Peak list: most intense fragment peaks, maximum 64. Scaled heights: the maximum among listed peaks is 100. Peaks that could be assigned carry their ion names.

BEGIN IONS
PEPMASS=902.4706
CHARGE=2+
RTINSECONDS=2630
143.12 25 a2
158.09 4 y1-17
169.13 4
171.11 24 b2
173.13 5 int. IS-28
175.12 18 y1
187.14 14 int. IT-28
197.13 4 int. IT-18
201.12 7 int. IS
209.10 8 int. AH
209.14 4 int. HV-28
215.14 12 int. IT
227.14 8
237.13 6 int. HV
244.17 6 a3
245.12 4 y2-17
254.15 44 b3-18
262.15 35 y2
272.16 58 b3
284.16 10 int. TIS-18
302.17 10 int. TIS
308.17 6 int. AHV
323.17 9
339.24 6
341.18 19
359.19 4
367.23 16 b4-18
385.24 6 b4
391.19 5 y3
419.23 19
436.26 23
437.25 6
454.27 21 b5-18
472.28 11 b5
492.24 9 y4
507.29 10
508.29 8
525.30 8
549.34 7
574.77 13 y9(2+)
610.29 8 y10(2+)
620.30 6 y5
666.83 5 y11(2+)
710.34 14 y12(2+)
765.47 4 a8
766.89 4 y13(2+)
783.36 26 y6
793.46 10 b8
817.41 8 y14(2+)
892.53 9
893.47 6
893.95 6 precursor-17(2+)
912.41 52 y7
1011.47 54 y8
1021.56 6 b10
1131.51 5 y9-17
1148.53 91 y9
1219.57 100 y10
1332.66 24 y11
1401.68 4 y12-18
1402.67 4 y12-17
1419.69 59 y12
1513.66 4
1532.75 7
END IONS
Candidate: GITISIAHVEYQTESR (99%)
Mods: none
Mass error: +5.7 ppm
Intensity explained: 85%
From protein: Elongation factor Tu (tuf, A0ABY6ICY7)
Location: 62-77
Organism: Streptomyces peucetius
Precursor neutral mass: 1802.927 Da
Stretches of unproven order: G1-I2

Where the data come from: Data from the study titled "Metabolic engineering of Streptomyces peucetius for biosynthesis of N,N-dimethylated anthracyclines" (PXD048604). Biological source: Streptomyces peucetius subsp. caesius. Digestion protease: trypsin. Mass spectrometer: Q Exactive HF. Fragmentation method: HCD.